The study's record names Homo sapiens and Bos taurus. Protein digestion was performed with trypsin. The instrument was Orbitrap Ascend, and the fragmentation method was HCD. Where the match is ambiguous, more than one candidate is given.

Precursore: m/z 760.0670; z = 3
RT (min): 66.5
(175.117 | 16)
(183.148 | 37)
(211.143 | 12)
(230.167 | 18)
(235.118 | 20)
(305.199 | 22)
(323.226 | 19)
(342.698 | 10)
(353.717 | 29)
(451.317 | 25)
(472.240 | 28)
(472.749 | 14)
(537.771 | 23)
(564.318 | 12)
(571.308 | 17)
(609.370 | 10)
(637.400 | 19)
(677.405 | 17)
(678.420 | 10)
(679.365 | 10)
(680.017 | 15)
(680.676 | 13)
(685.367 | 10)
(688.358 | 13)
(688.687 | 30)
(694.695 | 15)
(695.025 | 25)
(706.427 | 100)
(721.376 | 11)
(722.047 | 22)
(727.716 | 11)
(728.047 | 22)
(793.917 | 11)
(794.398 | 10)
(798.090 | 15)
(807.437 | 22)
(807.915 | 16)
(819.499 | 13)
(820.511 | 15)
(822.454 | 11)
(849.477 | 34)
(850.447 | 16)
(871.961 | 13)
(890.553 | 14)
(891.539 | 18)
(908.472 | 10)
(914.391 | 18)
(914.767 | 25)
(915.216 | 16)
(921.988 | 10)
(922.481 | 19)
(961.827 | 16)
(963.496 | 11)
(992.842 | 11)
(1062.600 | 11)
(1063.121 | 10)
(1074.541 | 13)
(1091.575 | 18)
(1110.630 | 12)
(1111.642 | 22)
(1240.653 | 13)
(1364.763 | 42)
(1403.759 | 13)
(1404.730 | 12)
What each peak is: 451.317 y1; 637.400 y2; 849.477 y4; 1091.575 y6; 571.308 b2; 342.698 b3++; 1074.541 b6; 537.771 b6++
Candidate: (tmtpro)-EHIMQMLQNPDWK(tmtpro)
How sure: probable
Close rivals: nothing close
Modified residues: a TMTpro tag on the N-terminus and a TMTpro tag on K13; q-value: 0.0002; Residues whose order the peaks leave open: E1-H2, M4-M6, Q8-N9, P10-D11